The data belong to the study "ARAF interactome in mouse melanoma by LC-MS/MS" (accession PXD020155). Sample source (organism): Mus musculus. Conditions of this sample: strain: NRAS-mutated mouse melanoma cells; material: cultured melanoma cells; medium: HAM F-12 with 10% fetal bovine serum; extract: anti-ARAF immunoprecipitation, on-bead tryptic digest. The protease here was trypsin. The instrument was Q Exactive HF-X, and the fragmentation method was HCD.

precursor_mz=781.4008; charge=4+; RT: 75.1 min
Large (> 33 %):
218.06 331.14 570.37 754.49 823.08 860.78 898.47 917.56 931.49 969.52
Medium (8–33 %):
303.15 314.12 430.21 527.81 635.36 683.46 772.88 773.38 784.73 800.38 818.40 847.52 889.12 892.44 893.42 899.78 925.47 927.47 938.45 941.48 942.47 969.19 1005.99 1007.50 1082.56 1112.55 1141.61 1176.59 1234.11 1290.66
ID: NCIVLIDSTPYRQWYESHYALPLGRK (fairly confident, 90%)
Monoisotopic mass: 3121.5808 Da
Mass error: -2.1 ppm
Explained intensity: 76%
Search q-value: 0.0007
Organism: Mus musculus
Neutral mass: 3121.574 Da
Residues the ladder does not order: N1-C2, S8-T9, P10-S17, P22-K26
Matched peaks: b3 331.14, y22 3+ 898.47, y23 3+ 931.49, b2 218.06, y5 570.37, y7 754.49, y21 3+ 860.78, y8 917.56, y20 3+ 823.08, b4 430.21, y20 2+ 1234.11, y6 683.46, y17 2+ 1082.56, y19 3+ 784.73, y24 3+ 969.19, y21 2+ 1290.66, y19 2+ 1176.59, b9-H2O 941.48, y9 2+ 527.81, b3-NH3 314.12, b9-NH3 942.47, a3 303.15